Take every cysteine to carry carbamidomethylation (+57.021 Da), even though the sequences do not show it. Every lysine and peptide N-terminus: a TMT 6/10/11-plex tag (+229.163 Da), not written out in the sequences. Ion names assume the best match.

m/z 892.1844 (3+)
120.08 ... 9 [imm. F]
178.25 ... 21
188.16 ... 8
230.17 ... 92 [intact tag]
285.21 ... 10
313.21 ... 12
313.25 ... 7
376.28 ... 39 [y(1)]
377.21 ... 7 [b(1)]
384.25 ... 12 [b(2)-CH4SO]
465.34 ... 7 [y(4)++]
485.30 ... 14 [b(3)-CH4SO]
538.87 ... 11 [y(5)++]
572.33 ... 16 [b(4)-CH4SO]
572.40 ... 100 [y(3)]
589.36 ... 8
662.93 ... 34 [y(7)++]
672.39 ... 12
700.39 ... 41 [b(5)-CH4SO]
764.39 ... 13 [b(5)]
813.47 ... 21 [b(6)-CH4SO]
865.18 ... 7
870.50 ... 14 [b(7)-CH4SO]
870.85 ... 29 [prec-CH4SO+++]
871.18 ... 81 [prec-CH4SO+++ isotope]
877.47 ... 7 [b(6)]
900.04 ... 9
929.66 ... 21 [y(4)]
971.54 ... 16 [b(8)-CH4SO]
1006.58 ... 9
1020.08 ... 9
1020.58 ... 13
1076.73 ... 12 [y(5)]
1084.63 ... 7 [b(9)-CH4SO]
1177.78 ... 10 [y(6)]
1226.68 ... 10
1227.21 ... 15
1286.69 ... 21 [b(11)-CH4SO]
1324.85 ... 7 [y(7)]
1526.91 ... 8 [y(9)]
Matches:
  M(ox)ATSQIGTLSDFTFKPVK 99%
Molecular formula: C113[13C]12H203N24[15N]3O34S
Theoretical neutral mass: 2673.5020 Da
Precursor error: +11.0 ppm
Bonds covered: 10 of 17
From protein: Putative cell wall binding repeat 2-containing protein (Dhaf_4483, B8FWI6)
Residues: 496-513
Species: Desulfitobacterium hafniense
Stretches of unproven order: A2-Q5, G7-L9, S10-D11, P16-V17

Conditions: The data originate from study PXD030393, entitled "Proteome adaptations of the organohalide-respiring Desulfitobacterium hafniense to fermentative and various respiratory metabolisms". The specimen is from Desulfitobacterium hafniense DCB-2. Sample conditions: strain: DCB-2; material: cells; extract: OFF-Gel peptide fraction; fraction: 11. Peptides were produced with trypsin as the protease. Note that the data were acquired on Orbitrap Fusion Lumos with HCD fragmentation.